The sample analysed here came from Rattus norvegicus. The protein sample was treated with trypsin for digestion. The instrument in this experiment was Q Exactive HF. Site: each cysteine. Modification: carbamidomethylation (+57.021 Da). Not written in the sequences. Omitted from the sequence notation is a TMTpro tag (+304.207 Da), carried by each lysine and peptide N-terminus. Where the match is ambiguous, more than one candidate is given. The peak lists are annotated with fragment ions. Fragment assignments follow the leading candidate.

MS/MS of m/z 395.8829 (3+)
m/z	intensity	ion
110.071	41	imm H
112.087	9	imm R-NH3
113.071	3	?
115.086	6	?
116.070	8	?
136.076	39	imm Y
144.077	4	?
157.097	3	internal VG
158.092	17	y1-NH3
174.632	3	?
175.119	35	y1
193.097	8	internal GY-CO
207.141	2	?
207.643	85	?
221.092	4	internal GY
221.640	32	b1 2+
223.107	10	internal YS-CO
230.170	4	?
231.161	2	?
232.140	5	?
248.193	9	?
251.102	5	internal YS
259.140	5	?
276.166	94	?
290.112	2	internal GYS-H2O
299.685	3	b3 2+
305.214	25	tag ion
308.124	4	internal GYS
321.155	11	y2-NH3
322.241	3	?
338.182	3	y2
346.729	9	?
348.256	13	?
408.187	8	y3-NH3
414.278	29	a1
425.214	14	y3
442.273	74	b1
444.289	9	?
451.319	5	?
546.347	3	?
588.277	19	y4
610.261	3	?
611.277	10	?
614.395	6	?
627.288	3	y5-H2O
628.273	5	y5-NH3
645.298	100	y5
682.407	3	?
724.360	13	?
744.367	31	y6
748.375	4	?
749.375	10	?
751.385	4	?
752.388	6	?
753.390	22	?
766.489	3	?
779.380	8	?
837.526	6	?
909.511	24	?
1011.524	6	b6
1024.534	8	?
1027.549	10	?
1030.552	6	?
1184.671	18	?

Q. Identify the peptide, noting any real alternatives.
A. HVGYSYR (prob. 0.99)

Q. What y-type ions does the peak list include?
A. y1, y2, y3, y4, y5 and y6.

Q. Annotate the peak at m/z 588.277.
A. The peak at m/z 588.277 is the ion y4, which here means the last 4 residues (YSYR), charge 1+.